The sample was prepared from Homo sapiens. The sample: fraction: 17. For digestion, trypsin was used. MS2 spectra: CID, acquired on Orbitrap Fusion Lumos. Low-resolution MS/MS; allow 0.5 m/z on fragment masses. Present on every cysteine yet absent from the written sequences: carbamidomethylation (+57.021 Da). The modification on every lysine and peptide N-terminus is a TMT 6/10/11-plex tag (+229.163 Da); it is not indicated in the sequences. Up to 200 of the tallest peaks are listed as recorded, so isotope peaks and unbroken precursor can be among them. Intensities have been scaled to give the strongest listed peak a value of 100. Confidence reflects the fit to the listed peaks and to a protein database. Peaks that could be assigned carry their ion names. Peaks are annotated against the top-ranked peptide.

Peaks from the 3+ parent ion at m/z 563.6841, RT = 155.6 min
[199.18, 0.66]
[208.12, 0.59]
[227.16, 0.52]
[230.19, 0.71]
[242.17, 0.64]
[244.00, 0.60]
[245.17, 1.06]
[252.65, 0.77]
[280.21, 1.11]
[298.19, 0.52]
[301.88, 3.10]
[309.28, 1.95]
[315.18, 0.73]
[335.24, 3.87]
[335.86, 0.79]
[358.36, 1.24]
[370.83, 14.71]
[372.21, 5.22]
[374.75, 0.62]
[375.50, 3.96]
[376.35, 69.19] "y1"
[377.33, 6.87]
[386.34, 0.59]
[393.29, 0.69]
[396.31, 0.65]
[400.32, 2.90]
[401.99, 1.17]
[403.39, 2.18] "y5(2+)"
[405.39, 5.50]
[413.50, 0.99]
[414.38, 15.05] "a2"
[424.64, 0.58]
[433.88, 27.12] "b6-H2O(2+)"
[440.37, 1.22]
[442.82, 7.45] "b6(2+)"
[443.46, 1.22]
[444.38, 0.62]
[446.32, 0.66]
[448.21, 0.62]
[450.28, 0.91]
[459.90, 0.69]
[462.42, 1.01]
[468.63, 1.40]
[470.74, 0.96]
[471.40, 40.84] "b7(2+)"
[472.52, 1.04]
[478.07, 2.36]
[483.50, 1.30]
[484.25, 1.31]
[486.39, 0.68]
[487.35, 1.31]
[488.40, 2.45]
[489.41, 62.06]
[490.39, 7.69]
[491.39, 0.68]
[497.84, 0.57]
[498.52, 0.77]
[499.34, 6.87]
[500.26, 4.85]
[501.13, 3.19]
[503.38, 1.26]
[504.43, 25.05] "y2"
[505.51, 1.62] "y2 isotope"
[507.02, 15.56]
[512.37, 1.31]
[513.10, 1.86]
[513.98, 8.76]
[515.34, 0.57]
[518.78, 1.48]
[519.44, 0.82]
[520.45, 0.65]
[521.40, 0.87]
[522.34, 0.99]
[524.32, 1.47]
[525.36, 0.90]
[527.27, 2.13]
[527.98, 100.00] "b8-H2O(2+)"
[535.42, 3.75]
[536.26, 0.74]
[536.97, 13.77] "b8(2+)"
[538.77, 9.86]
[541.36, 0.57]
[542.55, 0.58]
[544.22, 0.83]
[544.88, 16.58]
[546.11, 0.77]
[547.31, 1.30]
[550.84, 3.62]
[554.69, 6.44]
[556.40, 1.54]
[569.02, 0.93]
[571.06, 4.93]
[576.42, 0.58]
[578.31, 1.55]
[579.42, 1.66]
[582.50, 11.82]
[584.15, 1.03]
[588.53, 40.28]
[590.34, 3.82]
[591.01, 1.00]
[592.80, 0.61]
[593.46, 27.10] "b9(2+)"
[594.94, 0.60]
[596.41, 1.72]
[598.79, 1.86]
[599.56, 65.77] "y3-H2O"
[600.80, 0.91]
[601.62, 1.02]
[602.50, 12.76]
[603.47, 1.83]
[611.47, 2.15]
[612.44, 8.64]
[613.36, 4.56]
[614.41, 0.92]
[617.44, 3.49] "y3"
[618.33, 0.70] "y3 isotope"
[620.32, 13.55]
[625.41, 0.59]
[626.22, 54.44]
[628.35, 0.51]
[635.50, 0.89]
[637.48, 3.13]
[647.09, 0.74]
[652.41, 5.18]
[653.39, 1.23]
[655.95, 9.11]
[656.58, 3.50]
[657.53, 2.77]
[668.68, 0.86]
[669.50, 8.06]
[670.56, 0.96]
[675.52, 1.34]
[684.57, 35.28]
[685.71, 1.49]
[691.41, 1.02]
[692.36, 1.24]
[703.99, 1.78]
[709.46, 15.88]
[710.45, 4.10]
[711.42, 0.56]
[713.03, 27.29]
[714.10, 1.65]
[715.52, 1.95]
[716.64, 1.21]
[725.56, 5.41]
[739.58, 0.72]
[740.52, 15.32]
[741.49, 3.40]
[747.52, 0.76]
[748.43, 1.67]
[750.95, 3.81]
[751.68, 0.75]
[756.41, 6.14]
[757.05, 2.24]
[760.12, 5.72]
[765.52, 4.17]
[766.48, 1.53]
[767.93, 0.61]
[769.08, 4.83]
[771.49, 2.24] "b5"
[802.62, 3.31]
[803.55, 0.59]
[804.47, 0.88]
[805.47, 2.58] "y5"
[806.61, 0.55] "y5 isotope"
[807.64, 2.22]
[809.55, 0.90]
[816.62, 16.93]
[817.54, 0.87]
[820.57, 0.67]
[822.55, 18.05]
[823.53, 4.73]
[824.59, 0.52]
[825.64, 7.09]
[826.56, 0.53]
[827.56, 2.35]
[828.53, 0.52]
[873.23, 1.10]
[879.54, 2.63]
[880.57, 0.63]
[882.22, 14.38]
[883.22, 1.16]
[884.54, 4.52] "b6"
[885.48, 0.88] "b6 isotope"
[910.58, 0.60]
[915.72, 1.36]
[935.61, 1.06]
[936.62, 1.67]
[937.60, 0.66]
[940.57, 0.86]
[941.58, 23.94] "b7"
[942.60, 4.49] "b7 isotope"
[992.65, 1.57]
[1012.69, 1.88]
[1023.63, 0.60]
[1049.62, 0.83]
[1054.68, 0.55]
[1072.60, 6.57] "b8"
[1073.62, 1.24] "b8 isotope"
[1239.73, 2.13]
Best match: VLESLIGMIQK
How sure: probable
Modified residues: only the fixed ones
Theoretical neutral mass: 1688.0312 Da
Precursor mass error: -0.4 ppm
Explained intensity: 39%
Bonds covered: 6 of 10
Species: Homo sapiens
Precursor neutral mass: 1688.030 Da
Order not shown by the fragments: V1-L5